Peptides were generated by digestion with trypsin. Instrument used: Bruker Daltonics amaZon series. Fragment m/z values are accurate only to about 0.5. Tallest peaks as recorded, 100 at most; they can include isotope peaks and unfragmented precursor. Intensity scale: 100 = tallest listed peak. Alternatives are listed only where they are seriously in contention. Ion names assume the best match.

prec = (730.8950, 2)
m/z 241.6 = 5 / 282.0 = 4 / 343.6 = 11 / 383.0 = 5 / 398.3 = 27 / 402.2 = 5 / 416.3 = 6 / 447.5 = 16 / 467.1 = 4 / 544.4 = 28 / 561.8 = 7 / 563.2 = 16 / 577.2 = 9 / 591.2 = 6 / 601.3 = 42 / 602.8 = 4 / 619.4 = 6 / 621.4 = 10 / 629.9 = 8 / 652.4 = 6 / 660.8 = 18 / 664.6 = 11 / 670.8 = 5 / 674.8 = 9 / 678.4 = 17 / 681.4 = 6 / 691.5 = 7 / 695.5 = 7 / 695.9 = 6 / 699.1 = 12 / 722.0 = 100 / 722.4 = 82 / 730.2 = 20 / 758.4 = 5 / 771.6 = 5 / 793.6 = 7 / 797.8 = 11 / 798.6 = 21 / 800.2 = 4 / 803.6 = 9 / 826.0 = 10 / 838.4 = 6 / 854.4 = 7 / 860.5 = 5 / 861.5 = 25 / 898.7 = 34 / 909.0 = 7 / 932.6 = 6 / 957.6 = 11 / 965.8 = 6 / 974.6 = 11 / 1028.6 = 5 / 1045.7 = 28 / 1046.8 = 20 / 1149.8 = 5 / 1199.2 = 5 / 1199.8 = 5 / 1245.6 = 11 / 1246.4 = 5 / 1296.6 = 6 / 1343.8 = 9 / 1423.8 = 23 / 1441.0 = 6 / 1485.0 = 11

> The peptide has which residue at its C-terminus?
K = lysine.

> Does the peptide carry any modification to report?
No modifications to list.

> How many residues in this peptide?
It contains 13 residues.

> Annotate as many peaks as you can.
601.3 y5; 797.8 y7 +PV; 898.7 y8 +T; 1045.7 y9 +F; 1245.6 y11 +TV; 416.3 b4; 563.2 b5 +F; 664.6 b6 +T; 860.5 b8 +PV; 957.6 b9 +P; 1199.8 b11 +EI; 1028.6 y9-17; 398.3 b4-18; 1296.6 b12-18; 722.0 parent-18^2+; 1046.8 y9 isotope; 1246.4 y11 isotope

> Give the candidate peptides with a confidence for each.
* SQTVFTPVPEIDK | 99%

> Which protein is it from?
CobQ/CobB/MinD/ParA nucleotide binding domain-containing protein (dnl_53010, A0A975BCZ2), residues 52 to 64.

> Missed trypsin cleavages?
Zero.

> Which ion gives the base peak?
mz=722.0; ion=parent-18^2+; description=the whole peptide after loss of water